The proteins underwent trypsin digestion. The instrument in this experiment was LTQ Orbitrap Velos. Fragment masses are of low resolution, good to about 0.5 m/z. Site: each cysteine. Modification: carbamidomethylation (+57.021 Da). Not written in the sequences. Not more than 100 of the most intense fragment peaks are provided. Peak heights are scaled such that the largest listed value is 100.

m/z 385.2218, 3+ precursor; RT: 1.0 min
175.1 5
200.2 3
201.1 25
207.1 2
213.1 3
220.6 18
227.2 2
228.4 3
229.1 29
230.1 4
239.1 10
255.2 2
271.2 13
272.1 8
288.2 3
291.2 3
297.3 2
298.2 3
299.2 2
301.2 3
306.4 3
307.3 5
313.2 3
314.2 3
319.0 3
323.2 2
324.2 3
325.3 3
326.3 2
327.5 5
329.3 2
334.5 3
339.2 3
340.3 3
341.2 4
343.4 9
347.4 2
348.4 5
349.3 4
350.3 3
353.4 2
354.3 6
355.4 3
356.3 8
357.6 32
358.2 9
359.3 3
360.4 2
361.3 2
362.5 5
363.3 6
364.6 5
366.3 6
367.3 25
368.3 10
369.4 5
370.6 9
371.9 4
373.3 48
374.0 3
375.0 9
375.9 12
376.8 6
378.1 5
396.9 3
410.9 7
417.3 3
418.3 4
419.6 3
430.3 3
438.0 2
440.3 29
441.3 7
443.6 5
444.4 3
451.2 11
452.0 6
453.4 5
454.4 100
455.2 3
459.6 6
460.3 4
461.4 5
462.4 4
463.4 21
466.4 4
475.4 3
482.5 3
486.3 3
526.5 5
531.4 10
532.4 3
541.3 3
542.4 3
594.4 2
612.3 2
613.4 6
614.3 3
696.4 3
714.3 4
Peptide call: DLSIIATPPAR
Probability: 99%
Next best: none close
Elemental formula: C51H88N14O16 | Error: -5.8 ppm | Share of listed intensity explained: 42% | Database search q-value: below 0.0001 | Residues the ladder does not order: D1-L2, S3-I5, P9-A10
Annotation: y9-H2O++ or b9++ (454.4), b7++ (357.6), b2 (229.1), y4 (440.3), a2 (201.1), y9++ (463.4), y4++ (220.6), y5++ (271.2), y3 (343.4), y4 M+1 (441.3), b6 (613.4), y1 (175.1), y5 (541.3), b6 M+1 (614.3), y6 (612.3)